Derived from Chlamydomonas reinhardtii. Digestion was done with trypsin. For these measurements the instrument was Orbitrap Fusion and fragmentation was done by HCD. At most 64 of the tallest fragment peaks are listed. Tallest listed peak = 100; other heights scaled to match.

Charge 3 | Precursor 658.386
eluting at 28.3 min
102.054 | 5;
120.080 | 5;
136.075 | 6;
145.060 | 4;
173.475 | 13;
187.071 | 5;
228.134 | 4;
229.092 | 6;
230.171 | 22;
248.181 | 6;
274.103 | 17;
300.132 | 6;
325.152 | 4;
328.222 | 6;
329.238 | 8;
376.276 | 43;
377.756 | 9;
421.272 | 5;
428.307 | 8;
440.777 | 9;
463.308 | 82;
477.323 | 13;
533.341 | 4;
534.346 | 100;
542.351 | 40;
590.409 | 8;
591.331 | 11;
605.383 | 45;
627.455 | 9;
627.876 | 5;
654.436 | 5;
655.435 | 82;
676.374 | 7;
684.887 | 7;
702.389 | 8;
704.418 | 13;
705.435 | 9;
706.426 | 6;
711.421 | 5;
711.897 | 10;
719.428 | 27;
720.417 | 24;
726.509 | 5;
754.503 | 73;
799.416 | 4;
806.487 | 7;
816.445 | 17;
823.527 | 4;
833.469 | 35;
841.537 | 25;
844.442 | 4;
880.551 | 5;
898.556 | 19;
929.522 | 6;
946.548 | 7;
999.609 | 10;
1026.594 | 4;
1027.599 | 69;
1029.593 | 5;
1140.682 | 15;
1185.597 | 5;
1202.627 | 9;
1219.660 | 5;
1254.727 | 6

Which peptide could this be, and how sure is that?
[TMT6plex]-VVNIVSGELNNAASK[TMT6plex]
Conf.: 99%

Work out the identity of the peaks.
534.346 [y3], 655.435 [b4], 463.308 [y2], 754.503 [b5], 1027.599 [b8], 605.383 [y4], 376.276 [y1], 542.351 [b3], 833.469 [y6], 719.428 [y5], 841.537 [b6], 230.171 [cleaved tag], 898.556 [b7], 816.445 [y6-NH3], 274.103 [int(SGE)], 1140.682 [b9], 999.609 [a8], 1202.627 [y10-NH3], 428.307 [b2], 329.238 [b1], 946.548 [y7], 929.522 [y7-NH3], 300.132 [int(NNA)], 229.092 [int(NN)], 1254.727 [b10], 880.551 [b7-H2O], 102.054 [immonium E], 726.509 [a5], 1219.660 [y10], 187.071 [int(GE)], 145.060 [int(SG)], 823.527 [b6-H2O], 228.134 [int(NI)]

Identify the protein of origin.
serine--tRNA ligase (CHLRE_03g189400v5, A8IRT6), residues 331 to 345.

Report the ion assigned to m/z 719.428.
What appears at m/z 719.428 is y5, namely the last 5 residues (NAASK), charge 1+.

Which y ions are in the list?
y1, y2, y3, y4, y5, y6, y7 and y10.

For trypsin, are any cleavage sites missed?
Missed cleavages: none.